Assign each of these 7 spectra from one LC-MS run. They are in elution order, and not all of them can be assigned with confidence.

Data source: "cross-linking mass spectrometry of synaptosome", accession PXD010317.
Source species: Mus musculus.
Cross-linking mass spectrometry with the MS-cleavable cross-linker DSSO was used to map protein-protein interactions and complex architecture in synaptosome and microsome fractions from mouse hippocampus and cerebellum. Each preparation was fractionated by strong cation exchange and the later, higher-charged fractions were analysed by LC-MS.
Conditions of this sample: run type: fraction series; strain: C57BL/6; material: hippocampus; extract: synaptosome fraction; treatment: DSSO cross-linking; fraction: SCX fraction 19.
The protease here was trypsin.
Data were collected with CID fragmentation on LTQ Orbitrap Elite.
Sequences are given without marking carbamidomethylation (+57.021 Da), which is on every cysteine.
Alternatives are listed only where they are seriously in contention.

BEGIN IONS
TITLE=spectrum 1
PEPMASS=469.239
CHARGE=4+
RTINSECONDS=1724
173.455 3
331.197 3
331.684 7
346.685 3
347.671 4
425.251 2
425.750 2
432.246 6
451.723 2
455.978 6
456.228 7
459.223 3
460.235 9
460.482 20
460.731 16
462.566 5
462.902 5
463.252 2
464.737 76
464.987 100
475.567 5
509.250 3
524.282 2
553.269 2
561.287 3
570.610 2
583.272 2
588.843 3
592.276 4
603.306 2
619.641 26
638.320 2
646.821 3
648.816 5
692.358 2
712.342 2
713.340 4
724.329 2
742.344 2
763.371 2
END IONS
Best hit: QARPESSSRGGSLETPSK
How sure: strong
Elemental formula: C75H128N26O30
Matched intensity: 59%
Order taken from the database: Q1-E5, S7-L13, P16-K18
Assigned peaks:
- 331.20: y3
- 432.25: y4
- 561.29: y5
- 603.31: y12(2+)
- 646.82: y13(2+)
- 638.32: y13-NH3(2+)
- 592.28: b12-NH3(2+)
- 648.82: b13-NH3(2+)
- 713.34: b14-NH3(2+)
- 763.37: b15-H2O(2+)
- 464.74: precursor-H2O(4+)
- 464.99: precursor-NH3(4+)

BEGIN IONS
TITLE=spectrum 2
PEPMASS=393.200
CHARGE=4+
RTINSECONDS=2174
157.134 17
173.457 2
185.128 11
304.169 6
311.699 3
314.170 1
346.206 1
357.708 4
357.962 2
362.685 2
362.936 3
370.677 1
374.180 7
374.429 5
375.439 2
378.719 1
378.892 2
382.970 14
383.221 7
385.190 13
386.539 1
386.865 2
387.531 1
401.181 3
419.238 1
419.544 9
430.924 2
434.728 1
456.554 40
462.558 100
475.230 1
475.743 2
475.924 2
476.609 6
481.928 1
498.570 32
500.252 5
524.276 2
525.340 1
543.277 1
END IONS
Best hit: AIEAVHNTAMRDGGK
How sure: strong
Elemental formula: C64H108N22O22S
Matched intensity: 46%
Order taken from the database: A4-H6, N7-K15
Assigned peaks:
- 475.23: y9(2+)
- 419.54: y12(3+)
- 462.56: y13(3+)
- 500.25: y14(3+)
- 375.44: y14(4+)
- 185.13: b2
- 314.17: b3
- 157.13: a2

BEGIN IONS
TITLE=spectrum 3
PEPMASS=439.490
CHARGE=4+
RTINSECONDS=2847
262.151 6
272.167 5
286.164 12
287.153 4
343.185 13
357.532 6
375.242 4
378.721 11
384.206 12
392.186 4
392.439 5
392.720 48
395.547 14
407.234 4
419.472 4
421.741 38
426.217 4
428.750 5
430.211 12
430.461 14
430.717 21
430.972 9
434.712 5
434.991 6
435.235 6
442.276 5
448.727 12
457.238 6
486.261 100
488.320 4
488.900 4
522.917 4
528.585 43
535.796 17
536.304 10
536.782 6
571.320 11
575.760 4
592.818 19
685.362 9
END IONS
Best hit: IFTNPVGELVNMKHR
How sure: weak
Assigned peaks:
- 571.32: y4
- 286.16: y4(2+)
- 685.36: y5
- 343.19: y5(2+)
- 392.72: y6(2+)
- 262.15: y6(3+)
- 384.21: y6-NH3(2+)
- 434.99: precursor-H2O(4+)
- 435.24: precursor-NH3(4+)

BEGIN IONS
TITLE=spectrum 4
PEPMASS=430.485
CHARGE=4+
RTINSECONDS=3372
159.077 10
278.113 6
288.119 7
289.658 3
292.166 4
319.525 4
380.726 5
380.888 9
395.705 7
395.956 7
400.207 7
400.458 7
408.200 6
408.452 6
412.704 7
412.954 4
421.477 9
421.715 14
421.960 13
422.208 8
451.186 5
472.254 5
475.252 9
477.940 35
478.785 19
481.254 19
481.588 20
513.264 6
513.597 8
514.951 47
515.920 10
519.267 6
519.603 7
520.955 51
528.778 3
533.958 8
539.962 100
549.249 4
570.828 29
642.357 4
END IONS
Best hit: TGEYKPSPVNTLTRR
How sure: very strong
Elemental formula: C74H123N23O24
Matched intensity: 52%
Order taken from the database: P6-S7, P8-V9, N10-R15
Assigned peaks:
- 380.73: y6(2+)
- 478.79: y8(2+)
- 319.53: y8(3+)
- 570.83: y10(2+)
- 380.89: y10(3+)
- 477.94: y12(3+)
- 520.96: y13(3+)
- 539.96: y14(3+)
- 159.08: b2
- 288.12: b3
- 451.19: b4
- 292.17: internal YK

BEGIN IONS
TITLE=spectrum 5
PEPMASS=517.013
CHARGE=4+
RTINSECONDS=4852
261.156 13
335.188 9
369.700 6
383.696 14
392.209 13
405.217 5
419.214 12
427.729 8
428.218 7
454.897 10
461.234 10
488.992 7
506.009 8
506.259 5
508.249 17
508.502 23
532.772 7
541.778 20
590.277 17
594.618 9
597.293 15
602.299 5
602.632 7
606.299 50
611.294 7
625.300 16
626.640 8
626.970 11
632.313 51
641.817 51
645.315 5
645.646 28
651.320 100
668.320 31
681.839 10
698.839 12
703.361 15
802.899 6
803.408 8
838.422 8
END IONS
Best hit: LGLRNDNAEEHLLEAENK
How sure: very strong
Elemental formula: C86H141N27O32
Matched intensity: 76%
Order taken from the database: R4-D6, E10-H11, N17-K18
Assigned peaks:
- 261.16: y2
- 461.23: y4
- 590.28: y5
- 703.36: y6
- 541.78: y9(2+)
- 606.30: y10(2+)
- 641.82: y11(2+)
- 428.22: y11(3+)
- 698.84: y12(2+)
- 594.62: y15(3+)
- 632.31: y16(3+)
- 651.32: y17(3+)
- 335.19: b6(2+)
- 392.21: b7(2+)
- 427.73: b8(2+)
- 625.30: b11(2+)
- 681.84: b12(2+)
- 454.90: b12(3+)
- 802.90: b14(2+)
- 838.42: b15(2+)
- 602.30: b16(3+)
- 532.77: y9-H2O(2+)
- 597.29: y10-H2O(2+)
- 383.70: b7-NH3(2+)
- 419.21: b8-NH3(2+)
- 602.63: b16(3+) 13C
- 803.41: b14(2+) 13C

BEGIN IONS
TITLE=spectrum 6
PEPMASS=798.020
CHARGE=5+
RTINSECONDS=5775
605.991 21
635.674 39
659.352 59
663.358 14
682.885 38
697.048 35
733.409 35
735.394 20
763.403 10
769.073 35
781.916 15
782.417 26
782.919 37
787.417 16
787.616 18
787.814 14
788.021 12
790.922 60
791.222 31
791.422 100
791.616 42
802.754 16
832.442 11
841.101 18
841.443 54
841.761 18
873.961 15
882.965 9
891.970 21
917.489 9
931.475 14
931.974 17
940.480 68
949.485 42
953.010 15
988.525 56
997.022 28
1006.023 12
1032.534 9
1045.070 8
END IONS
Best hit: IDRLPETSGKVEPAAPTAAALDTTDTPGTPAATELVRPR
How sure: strong
Elemental formula: C171H285N49O60
Matched intensity: 79%
Order taken from the database: I1-E12, P13-A15, P16-A18, P27-R39
Assigned peaks:
- 682.89: y13(2+)
- 733.41: y14(2+)
- 790.92: y15(2+)
- 841.44: y16(2+)
- 891.97: y17(2+)
- 949.49: y18(2+)
- 1006.02: y19(2+)
- 663.36: b12(2+)
- 782.92: b15(2+)
- 917.49: b18(2+)
- 953.01: b19(2+)
- 635.67: b19(3+)
- 988.53: b20(2+)
- 659.35: b20(3+)
- 1045.07: b21(2+)
- 697.05: b21(3+)
- 735.39: b22(3+)
- 769.07: b23(3+)
- 802.75: b24(3+)
- 841.10: b25(3+)
- 781.92: y15-H2O(2+)
- 832.44: y16-H2O(2+)
- 882.97: y17-H2O(2+)
- 940.48: y18-H2O(2+)
- 997.02: y19-H2O(2+)
- 1032.53: y20-H2O(2+)
- 782.42: y15-H2O(2+) 13C
- 791.42: y15(2+) 13C

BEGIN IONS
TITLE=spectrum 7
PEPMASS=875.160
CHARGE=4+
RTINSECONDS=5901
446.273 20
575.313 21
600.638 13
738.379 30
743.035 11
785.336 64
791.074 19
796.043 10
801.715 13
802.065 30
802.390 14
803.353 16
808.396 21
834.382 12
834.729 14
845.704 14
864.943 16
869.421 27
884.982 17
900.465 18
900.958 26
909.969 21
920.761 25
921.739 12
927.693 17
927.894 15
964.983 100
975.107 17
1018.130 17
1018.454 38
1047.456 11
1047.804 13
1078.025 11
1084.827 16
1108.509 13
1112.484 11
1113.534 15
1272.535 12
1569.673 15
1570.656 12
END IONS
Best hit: QRVAQAFREGENTQIAEPEACDQMYESLAR
How sure: strong
Elemental formula: C145H229N45O52S2
Matched intensity: 63%
Order taken from the database: Q1-Q14, P18-E19, S27-L28
Assigned peaks:
- 446.27: y4
- 575.31: y5
- 738.38: y6
- 869.42: y7
- 1112.48: y9
- 1272.54: y10
- 1569.67: y13
- 785.34: y13(2+)
- 808.40: b14(2+)
- 864.94: b15(2+)
- 900.47: b16(2+)
- 600.64: b16(3+)
- 964.98: b17(2+)
- 1078.03: b19(2+)
- 1113.53: b20(2+)
- 796.04: b21(3+)
- 834.38: b22(3+)
- 920.76: b24(3+)
- 975.11: b25(3+)
- 1018.13: b26(3+)
- 1084.83: b28(3+)
- 1108.51: b29(3+)
- 1047.46: y18-H2O(2+)